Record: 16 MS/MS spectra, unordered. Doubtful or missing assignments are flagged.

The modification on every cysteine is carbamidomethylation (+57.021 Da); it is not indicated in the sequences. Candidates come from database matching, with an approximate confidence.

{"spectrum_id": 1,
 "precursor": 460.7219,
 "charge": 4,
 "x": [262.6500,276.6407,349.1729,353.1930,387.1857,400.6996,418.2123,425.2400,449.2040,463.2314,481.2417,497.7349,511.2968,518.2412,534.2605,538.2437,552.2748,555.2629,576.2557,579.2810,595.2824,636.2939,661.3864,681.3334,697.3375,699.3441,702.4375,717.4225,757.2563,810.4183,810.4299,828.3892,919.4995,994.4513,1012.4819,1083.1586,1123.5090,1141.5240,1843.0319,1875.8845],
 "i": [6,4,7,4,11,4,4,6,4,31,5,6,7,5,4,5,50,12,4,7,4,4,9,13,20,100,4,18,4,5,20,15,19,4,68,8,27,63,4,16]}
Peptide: K(+86.04)HEAFESDLAAHQDR, probability 90%
Calculated mass: 1838.8547 Da
Bonds covered: 8 of 14
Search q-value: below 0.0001
Peak assignments: {"699.34": "b5", "1012.48": "y9", "1141.52": "y10", "552.27": "b4", "463.23": "y8^2+", "1123.51": "y10-18", "697.34": "y6", "828.39": "b6", "681.33": "b5-18", "555.26": "y4", "387.19": "SDLA internal", "349.17": "y6^2+", "497.73": "y9-18^2+", "481.24": "b3", "538.24": "y4-17", "810.42": "y7", "534.26": "b4-18", "636.29": "y11-17^2+", "449.20": "b7-18^2+", "276.64": "b4^2+"}

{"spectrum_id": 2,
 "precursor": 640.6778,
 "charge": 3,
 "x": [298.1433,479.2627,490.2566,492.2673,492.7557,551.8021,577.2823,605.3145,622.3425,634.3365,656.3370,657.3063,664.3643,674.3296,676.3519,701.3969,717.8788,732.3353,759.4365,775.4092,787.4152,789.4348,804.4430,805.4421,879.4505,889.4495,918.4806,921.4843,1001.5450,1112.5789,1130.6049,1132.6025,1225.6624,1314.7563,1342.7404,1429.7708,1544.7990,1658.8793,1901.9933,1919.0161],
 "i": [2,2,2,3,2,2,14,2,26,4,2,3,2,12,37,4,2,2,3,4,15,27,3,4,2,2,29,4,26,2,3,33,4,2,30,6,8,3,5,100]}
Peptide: KQTQGMIK(+86.04)ELVSDLDK as its M+1 isotope, probability 90%
Calculated mass: 1918.0081 Da
Bonds covered: 8 of 15
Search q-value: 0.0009
Peak assignments: {"1919.02": "p", "676.35": "y6", "1132.60": "y9", "1342.74": "b11", "918.48": "y8", "789.43": "y7", "622.34": "b10^2+", "1001.55": "b8", "787.42": "b7", "577.28": "y5", "674.33": "b6", "1544.80": "b13", "1429.77": "b12", "1225.66": "b10-18", "634.34": "p-18^3+", "492.27": "b8-18^2+", "657.31": "b6-17", "1112.58": "b9-18", "490.26": "y4"}

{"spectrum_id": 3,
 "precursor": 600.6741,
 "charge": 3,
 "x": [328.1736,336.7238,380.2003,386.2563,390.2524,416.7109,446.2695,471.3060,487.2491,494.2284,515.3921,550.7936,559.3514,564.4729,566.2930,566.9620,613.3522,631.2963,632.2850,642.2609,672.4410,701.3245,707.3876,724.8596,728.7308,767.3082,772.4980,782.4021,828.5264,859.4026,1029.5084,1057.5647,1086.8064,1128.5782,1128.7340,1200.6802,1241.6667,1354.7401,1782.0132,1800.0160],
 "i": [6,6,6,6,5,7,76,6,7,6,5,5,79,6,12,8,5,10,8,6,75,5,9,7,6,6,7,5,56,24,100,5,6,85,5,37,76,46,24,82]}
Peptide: NLHHEVELGVLLGK(+86.04)R, probability 85%
Calculated mass: 1799.0054 Da
Bonds covered: 7 of 14
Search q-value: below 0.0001
Peak assignments: {"1029.51": "b9", "1128.58": "b10", "1800.02": "p", "559.35": "y4", "446.27": "y3", "1241.67": "b11", "672.44": "y5", "828.53": "y7", "1354.74": "b12", "859.40": "b7", "631.30": "b5", "336.72": "y5^2+", "386.26": "y6^2+", "471.31": "y8^2+"}

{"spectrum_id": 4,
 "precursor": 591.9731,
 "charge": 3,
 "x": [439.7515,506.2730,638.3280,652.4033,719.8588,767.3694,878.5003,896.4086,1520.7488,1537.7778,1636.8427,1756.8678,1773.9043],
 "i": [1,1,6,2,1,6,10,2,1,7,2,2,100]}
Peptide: HVVSTNEEPEK(+86.04)YKK, probability 45%; else HVVSTNEEPEKYK(+86.04)K, probability 40%
Too few site-determining ions to place the modification firmly.
Peak assignments, assuming the first: {"1773.90": "p", "878.50": "y6", "1537.78": "y12", "767.37": "b7", "638.33": "b6", "896.41": "b8", "652.40": "y4", "1636.84": "y13", "1520.75": "y12-17", "506.27": "b5-18", "439.75": "y6^2+", "719.86": "y11^2+"}

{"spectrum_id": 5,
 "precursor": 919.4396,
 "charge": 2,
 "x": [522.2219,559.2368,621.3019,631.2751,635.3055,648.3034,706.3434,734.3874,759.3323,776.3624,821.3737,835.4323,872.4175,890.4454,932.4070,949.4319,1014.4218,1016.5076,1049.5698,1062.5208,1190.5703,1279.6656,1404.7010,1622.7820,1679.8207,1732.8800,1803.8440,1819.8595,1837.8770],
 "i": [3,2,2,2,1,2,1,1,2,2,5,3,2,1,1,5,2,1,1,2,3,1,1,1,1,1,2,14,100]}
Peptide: QSSM(+15.99)K(+70.04)QIQDAIDMEK, probability 90%
Calculated mass: 1836.8598 Da
Bonds covered: 8 of 14
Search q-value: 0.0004
Peak assignments: {"1837.88": "p", "949.43": "y8", "821.37": "y7", "522.22": "y4", "1190.57": "y10", "872.42": "b7-17", "631.28": "b5-17", "776.36": "b6", "759.33": "b6-17", "648.30": "b5", "1062.52": "y9", "1622.78": "y13", "635.31": "y5", "706.34": "y6", "932.41": "y8-17"}

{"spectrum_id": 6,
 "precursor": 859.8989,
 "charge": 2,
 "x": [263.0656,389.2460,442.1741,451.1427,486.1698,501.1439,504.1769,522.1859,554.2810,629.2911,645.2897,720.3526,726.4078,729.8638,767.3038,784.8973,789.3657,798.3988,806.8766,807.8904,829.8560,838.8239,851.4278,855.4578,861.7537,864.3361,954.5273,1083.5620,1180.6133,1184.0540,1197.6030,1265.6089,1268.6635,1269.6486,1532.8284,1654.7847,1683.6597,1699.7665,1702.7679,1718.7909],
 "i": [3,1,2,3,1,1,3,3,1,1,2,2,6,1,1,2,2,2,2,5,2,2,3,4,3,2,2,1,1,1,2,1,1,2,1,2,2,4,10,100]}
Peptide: M(+15.99)DSTANEVEAVK(+86.04)VHS, probability 90%
Calculated mass: 1717.7829 Da
Bonds covered: 7 of 14
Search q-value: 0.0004
Peak assignments: {"1718.79": "p", "726.41": "y6", "855.46": "y7", "263.07": "b2", "504.18": "b5-18", "451.14": "b4", "522.19": "b5", "864.34": "b8", "1197.60": "y10", "954.53": "y8", "720.35": "y13-17^2+", "1083.56": "y9", "1268.66": "y11"}

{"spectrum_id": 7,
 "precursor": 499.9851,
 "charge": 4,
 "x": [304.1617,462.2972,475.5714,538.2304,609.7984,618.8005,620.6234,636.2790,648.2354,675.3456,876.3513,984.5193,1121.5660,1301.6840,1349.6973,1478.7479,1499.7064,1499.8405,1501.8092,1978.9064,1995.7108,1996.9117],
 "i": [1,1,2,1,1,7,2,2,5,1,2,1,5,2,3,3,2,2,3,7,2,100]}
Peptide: HHEDEIDHHSK(+86.04)EIER, probability 80%
Peak assignments: {"1996.91": "p", "618.80": "y9^2+", "1121.57": "y8", "648.24": "b5", "1349.70": "y10", "1478.75": "y11", "620.62": "y14^3+", "876.35": "b7", "304.16": "y2", "984.52": "y7", "609.80": "y9-18^2+", "675.35": "y10^2+"}

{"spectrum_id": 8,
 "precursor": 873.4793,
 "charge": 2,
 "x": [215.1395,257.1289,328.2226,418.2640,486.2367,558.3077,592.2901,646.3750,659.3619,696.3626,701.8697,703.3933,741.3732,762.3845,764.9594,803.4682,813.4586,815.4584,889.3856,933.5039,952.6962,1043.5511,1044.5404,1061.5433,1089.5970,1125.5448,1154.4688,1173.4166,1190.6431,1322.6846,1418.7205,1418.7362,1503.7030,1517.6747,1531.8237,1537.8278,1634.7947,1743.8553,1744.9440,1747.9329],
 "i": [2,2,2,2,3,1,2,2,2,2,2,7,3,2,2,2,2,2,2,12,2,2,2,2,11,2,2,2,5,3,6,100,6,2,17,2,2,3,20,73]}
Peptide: TLLPMTGVMVGDIGK(+86.04)K, probability 65%; else TLLPMTGVMVGDIGKK(+86.04), probability 25%
Too few site-determining ions to place the modification firmly.
Peak assignments, assuming the first: {"1418.74": "y13", "1531.82": "y14", "933.50": "y8", "1089.60": "y10", "703.39": "y6", "1190.64": "y11", "486.24": "PMTGV internal", "418.26": "y3", "215.14": "b2", "328.22": "b3", "813.46": "b8", "646.38": "y5", "1043.55": "b10", "696.36": "b7-18"}

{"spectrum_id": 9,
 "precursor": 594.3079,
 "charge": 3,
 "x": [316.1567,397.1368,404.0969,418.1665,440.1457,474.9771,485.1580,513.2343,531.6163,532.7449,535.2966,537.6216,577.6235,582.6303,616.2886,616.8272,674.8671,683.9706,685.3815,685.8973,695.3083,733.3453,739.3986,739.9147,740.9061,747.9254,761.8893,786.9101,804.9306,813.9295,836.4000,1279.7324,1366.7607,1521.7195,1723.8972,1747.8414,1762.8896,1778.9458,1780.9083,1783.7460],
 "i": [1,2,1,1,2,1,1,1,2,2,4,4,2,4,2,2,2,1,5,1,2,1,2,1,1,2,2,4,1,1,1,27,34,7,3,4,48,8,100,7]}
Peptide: GDNQSPIELHTK(+86.04)DIK, probability 50%; else GDNQSPIELHTKDIK(+86.04), probability 35%
Too few site-determining ions to place the modification firmly.
Peak assignments, assuming the first: {"1780.91": "p", "1366.76": "y11", "1279.73": "y10", "1521.72": "b13", "535.30": "y8^2+", "1723.90": "y14", "747.93": "y12^2+", "739.40": "y12-17^2+", "674.87": "y11-18^2+", "695.31": "b7-17", "485.16": "b5-17", "804.93": "y13^2+"}

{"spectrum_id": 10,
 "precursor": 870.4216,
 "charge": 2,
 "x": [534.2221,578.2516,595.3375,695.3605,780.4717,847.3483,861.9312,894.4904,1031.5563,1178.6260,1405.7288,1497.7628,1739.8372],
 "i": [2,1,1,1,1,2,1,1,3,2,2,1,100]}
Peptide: MSDEVFHDIAYK(+86.04)AK, probability 35%; else MSDEVFHDIAYKAK(+86.04), probability 5%
Too few site-determining ions to place the modification firmly.
Peak assignments, assuming the first: {"1739.84": "p", "1031.56": "y8", "1178.63": "y9", "595.34": "y4", "695.36": "y11-17^2+", "894.49": "y7"}

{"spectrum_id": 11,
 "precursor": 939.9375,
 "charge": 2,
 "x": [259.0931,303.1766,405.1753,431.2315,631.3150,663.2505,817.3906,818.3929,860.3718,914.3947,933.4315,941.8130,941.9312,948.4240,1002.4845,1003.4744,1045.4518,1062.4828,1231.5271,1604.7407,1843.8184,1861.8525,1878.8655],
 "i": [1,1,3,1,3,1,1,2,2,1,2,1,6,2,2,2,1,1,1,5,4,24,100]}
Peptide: QFEEEK(+86.04)ANWEAQQR, probability 40%
Peak assignments: {"1878.87": "p", "631.32": "y5", "405.18": "b3", "860.37": "b6-17", "1002.48": "y8", "948.42": "b7", "1062.48": "b8", "663.25": "b5", "431.23": "y3", "817.39": "y6", "303.18": "y2", "914.39": "y7-17", "1045.45": "b8-17", "1231.53": "b9-17"}

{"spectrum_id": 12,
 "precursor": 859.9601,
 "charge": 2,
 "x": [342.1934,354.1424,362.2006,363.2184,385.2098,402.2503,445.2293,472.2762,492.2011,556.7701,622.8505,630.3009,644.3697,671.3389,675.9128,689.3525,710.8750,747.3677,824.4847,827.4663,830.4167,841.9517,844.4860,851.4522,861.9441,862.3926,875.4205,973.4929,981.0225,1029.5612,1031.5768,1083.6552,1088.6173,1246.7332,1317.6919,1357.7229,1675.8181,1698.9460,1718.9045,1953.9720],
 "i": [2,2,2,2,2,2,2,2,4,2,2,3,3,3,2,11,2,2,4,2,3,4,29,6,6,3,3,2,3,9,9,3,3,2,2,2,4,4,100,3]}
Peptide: MLETK(+86.04)WSLLQQQK, probability 40%
Peak assignments: {"1718.90": "p", "844.49": "y7", "689.35": "b5", "851.45": "p-17^2+", "644.37": "y5", "671.34": "b5-18", "827.47": "y7-17", "622.85": "y9^2+", "445.23": "ETK(+86.04) internal"}

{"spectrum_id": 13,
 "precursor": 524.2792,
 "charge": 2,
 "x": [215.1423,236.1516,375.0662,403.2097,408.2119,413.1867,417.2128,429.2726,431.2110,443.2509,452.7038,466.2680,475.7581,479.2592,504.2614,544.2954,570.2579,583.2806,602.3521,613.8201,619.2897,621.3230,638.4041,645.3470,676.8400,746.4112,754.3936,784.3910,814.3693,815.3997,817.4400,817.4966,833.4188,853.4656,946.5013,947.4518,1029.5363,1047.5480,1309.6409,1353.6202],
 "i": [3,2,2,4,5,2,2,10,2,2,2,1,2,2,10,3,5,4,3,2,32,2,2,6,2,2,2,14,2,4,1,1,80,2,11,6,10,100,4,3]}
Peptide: TLK(+86.04)DTPMR, probability 90%
Calculated mass: 1046.5430 Da
Bonds covered: 5 of 7
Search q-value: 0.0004
Peak assignments: {"1047.55": "p", "833.42": "y6", "619.29": "y5", "946.50": "y7", "429.27": "b3", "504.26": "y4", "645.35": "b5", "408.21": "y6-18^2+", "815.40": "y6-18", "403.21": "y3", "215.14": "b2", "544.30": "b4", "417.21": "y6^2+", "443.25": "LK(+86.04)D internal", "431.21": "K(+86.04)DT internal"}

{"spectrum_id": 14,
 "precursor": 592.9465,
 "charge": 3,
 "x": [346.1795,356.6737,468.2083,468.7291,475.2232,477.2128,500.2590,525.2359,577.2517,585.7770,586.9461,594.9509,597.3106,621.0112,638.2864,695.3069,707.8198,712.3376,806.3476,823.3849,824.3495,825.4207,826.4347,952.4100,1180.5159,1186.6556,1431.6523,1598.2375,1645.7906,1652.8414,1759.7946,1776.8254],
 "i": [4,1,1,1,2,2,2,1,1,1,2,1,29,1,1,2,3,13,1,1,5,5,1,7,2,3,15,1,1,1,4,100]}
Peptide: MK(+86.04)EYGEQIDPSTHR, probability 85%
Calculated mass: 1775.8148 Da
Bonds covered: 10 of 13
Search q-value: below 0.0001
Peak assignments: {"1776.83": "p", "597.31": "y5", "1431.65": "y12", "712.34": "y6", "952.41": "b7", "824.35": "b6", "825.42": "y7", "346.18": "b2", "707.82": "y12-17^2+", "475.22": "b3", "586.95": "p-18^3+", "500.26": "y4", "695.31": "b5", "1180.52": "b9", "1645.79": "y13", "468.73": "y8-17^2+", "638.29": "b4", "356.67": "y6^2+"}

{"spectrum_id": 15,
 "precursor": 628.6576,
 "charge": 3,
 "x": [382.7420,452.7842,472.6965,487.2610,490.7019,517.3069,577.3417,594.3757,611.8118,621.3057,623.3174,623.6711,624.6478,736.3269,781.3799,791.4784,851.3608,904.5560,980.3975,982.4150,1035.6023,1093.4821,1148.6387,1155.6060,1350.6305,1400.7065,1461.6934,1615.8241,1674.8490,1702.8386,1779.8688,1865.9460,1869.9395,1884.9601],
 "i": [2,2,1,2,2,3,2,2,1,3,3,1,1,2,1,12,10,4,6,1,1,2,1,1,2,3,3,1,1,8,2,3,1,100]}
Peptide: LIHNVK(+86.04)IEDDSDMIR, probability 40%
Peak assignments: {"791.48": "b6", "851.36": "y7", "980.40": "y8", "904.56": "b7", "517.31": "b8^2+", "621.31": "y5", "623.32": "b10-18^2+", "577.34": "b5", "736.33": "y6", "490.70": "y8^2+", "452.78": "b7^2+", "1093.48": "y9", "1148.64": "b9"}

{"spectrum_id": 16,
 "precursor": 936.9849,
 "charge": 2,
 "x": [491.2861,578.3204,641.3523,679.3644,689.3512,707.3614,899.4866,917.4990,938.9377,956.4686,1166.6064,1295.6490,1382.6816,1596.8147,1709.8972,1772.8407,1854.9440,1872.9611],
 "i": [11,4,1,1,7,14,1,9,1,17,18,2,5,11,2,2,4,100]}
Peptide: YLK(+86.04)SEPIPESNEGPVK, probability 40%
Peak assignments: {"1872.96": "p", "1166.61": "y11", "956.47": "y9", "707.36": "b5", "1596.81": "y14", "491.29": "b3", "917.50": "b7", "689.35": "b5-18", "1382.68": "y13", "578.32": "b4", "1295.65": "y12", "1709.90": "y15", "679.36": "a5", "899.49": "b7-18"}

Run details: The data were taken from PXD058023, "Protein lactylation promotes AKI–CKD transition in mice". Species of origin: Mus musculus. Kidney tissue ground in liquid nitrogen and lysed in 8 M urea with deacetylase inhibitors (NAM, TSA). Proteins reduced with DTT, alkylated with iodoacetamide and digested with trypsin. Lactyl-lysine peptides enriched, analysed by LC-MS/MS on a timsTOF Pro. Protease: trypsin. Recorded on timsTOF Pro. These are deconvoluted peaks, so an ion of higher charge, the precursor included, can appear at its 1+ m/z.